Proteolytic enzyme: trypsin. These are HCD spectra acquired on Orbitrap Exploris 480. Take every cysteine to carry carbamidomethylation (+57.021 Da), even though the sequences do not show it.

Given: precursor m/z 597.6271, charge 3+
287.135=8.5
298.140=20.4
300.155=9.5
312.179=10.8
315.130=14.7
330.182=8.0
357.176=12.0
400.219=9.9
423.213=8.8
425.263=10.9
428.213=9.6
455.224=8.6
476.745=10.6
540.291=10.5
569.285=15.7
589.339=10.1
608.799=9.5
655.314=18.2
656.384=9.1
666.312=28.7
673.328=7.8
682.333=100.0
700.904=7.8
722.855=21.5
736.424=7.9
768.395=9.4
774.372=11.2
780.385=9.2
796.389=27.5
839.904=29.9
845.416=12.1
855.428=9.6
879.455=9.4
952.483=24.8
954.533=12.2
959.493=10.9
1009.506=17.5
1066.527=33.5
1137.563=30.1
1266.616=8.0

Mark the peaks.
682.333: y13++; 1066.527: y10; 1137.563: y11; 952.483: y8; 298.140: int(APE); 655.314: y5; 1009.506: y9; 569.285: y11++; 315.130: int(AN(deam)GA); 357.176: b4; 425.263: y3; 312.179: y2; 476.745: y8++; 540.291: y4; 400.219: a5; 428.213: b5; 855.428: y7; 300.155: b3; 768.395: y6; 1266.616: y12; 673.328: y13-H2O++

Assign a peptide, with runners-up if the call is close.
LAN(deam)GAPEAGGPSLDDIHR, highly likely, 95%

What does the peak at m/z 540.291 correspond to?
m/z 540.291 is labelled y4, which refers to the last 4 residues (DIHR), charge 1+.

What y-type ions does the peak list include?
y2, y3, y4, y5, y6, y7, y8, y9, y10, y11, y12 and y13.